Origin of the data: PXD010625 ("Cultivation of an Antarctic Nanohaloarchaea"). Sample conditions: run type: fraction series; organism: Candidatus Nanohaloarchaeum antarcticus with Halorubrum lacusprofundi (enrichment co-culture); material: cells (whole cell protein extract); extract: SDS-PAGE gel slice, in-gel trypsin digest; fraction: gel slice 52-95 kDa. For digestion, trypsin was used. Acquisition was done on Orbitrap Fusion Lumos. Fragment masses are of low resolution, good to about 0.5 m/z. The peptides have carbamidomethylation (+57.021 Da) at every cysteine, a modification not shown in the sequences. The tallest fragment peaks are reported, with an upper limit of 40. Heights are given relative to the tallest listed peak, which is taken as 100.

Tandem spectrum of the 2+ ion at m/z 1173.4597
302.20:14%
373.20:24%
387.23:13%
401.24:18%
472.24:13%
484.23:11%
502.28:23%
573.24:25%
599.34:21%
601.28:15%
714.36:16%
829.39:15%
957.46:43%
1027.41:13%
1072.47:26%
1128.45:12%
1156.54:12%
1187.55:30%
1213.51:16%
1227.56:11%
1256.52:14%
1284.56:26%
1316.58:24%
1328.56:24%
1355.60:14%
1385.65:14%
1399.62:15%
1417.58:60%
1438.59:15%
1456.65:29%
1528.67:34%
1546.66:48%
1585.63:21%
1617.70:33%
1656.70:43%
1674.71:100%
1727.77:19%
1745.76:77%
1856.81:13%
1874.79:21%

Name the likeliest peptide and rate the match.
* VDADAEAGAETEDDGADDHATAEA [almost certain]

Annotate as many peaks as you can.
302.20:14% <n/a>
373.20:24% <a4 or y4-H2O>
387.23:13% <n/a>
401.24:18% <b4>
472.24:13% <b5>
484.23:11% <n/a>
502.28:23% <n/a>
573.24:25% <a6>
599.34:21% <y6>
601.28:15% <b6>
714.36:16% <y7>
829.39:15% <y8>
957.46:43% <y10>
1027.41:13% <n/a>
1072.47:26% <y11>
1128.45:12% <n/a>
1156.54:12% <n/a>
1187.55:30% <y12>
1213.51:16% <n/a>
1227.56:11% <n/a>
1256.52:14% <b13-H2O>
1284.56:26% <n/a>
1316.58:24% <y13>
1328.56:24% <n/a>
1355.60:14% <n/a>
1385.65:14% <n/a>
1399.62:15% <y14-H2O>
1417.58:60% <y14>
1438.59:15% <n/a>
1456.65:29% <n/a>
1528.67:34% <y15-H2O>
1546.66:48% <y15>
1585.63:21% <n/a>
1617.70:33% <y16>
1656.70:43% <y17-H2O>
1674.71:100% <y17>
1727.77:19% <y18-H2O>
1745.76:77% <y18>
1856.81:13% <y19-H2O or a19>
1874.79:21% <y19>

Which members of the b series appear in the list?
b4, b5 and b6.